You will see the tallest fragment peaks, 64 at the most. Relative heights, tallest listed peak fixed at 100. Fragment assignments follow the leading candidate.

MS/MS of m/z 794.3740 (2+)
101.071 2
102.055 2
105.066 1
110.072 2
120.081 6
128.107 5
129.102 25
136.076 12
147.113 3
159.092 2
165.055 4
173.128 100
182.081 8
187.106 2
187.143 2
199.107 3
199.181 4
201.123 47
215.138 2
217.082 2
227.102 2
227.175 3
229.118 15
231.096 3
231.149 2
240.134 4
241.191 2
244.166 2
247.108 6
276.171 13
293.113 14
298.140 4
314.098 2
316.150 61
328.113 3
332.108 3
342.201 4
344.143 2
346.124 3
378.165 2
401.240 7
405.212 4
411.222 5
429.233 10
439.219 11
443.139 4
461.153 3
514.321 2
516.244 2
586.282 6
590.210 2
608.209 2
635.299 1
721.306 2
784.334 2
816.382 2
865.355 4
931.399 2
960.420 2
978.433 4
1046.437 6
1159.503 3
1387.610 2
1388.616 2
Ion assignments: 182.08 [y1 +Y], 439.22 [y3 +KE], 586.28 [y4 +F], 816.38 [y6 +TE], 931.40 [y7 +D], 1046.44 [y8 +D], 1159.50 [y9 +L], 1387.61 [y11 +DL], 201.12 [b2 +SI], 316.15 [b3 +D], 429.23 [b4 +L], 293.11 [y2-18], 298.14 [b3-18], 411.22 [b4-18], 173.13 [a2], 401.24 [a4], 199.18 [int(LL-28)], 217.08 [int(DT)], 227.18 [int(LL)], 229.12 [int(ID)], 231.10 [int(TE)], 276.17 [int(FK)], 314.10 [int(DDT-18)], 328.11 [int(DTE-18)], 332.11 [int(DDT)], 342.20 [int(IDL)], 344.14 [int(LDD)], 346.12 [int(DTE)], 378.17 [int(TEF)], 405.21 [int(EFK)], 461.15 [int(DDTE)], 102.06 [immonium E], 120.08 [immonium F], 136.08 [immonium Y], 1388.62 [y11 isotope]
Interpretation: SIDLLDDTEFKEY
Conf.: 99%
Chemical formula: C71H106N14O27
Mass error: -1.1 ppm
Backbone bonds with an ion: 9 of 12
Source protein: Apolipoprotein A-I (APOA1, B5XBH3)
Location: 50-62
Observed mass: 1586.733 Da
Specificity: one end was not made by the enzyme
Order not fixed by the main ion series: S1-I2, T8-E9, K11-E12

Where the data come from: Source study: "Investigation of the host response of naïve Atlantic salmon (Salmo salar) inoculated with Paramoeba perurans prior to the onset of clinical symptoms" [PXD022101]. The analysed material came from Salmo salar. Conditions of this sample: material: blood serum. The digest was prepared with trypsin. Peptides were fragmented with HCD and the spectra were recorded on Q Exactive.